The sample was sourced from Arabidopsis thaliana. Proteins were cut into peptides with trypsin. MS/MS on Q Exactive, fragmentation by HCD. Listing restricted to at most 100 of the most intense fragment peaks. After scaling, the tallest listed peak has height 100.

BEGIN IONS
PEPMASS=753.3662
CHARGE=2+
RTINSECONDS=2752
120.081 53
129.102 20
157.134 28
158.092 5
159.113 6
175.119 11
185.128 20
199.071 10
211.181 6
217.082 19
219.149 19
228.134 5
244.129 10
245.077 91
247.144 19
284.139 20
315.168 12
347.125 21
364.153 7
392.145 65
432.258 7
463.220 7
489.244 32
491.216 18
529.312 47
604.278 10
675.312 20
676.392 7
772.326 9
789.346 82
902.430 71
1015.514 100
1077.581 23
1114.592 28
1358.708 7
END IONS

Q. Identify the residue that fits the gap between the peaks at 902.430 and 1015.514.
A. They sit 113.084 apart, and that matches leucine or isoleucine (L/I) (residue mass 113.084).

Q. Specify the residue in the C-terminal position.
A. The residue is arginine (R).

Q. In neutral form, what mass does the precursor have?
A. With 1.00728 as the proton mass, (m/z − 1.00728) × 2 = 1504.718 Da.

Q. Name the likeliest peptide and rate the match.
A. N[Deamidated]EFVLINADENAR (confidence 0.98)

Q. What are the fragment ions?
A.
- 175.119: y1
- 489.244: y4
- 604.278: y5
- 675.312: y6
- 789.346: y7
- 902.430: y8
- 1015.514: y9
- 1114.592: y10
- 245.077: b2
- 392.145: b3
- 491.216: b4
- 158.092: y1-NH3
- 772.326: y7-NH3
- 217.082: a2
- 364.153: a3
- 463.220: a4
- 219.149: internal FV-CO
- 228.134: internal IN
- 247.144: internal FV
- 120.081: F immonium

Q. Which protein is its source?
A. Cellulose synthase A catalytic subunit 6 [UDP-forming] (CESA6, Q94JQ6), residues 15 to 27; number of other genes with the same peptide: 2.